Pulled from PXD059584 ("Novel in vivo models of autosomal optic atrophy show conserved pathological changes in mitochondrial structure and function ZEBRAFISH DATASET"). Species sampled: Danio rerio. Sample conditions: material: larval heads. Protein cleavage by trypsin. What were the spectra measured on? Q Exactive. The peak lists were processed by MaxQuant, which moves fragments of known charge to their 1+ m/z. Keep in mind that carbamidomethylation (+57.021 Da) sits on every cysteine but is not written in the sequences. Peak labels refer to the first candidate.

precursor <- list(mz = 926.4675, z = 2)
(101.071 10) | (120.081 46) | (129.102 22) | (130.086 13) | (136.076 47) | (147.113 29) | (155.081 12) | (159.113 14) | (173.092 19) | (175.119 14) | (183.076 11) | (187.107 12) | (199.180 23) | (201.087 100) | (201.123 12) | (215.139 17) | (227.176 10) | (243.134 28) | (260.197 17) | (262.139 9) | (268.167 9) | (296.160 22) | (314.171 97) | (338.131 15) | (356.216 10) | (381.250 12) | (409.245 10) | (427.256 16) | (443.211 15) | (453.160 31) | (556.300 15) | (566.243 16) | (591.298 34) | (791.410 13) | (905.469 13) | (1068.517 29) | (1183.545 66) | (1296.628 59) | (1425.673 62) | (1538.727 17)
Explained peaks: 147.113 is y1; 260.197 is y2; 591.298 is y5; 791.410 is y7; 905.469 is y8; 1068.517 is y9; 1183.545 is y10; 1296.628 is y11; 1425.673 is y12; 201.087 is b2; 314.171 is b3; 427.256 is b4; 556.300 is b5; 129.102 is y1-H2O; 130.086 is y1-NH3; 183.076 is b2-H2O; 296.160 is b3-H2O; 409.245 is b4-H2O; 173.092 is a2; 199.180 is internal LI-CO; 201.123 is internal SL; 215.139 is internal IE-CO; 227.176 is internal LI; 243.134 is internal IE; 356.216 is internal LIE; 136.076 is Imm-Y
Putative peptide: EALIEIDYNSLSEDLK, probability 99%
Modifications: none
Elemental formula: C81H130N18O31
Theoretical neutral mass: 1850.9149 Da
Precursor mass error: +3.0 ppm
Bond coverage: 11 of 15
Protein match: Structural maintenance of chromosomes protein (smc1al, Q6DRM9)
Measured neutral mass: 1850.920 Da
Stretches of unproven order: E1-A2, S10-L11, S12-D14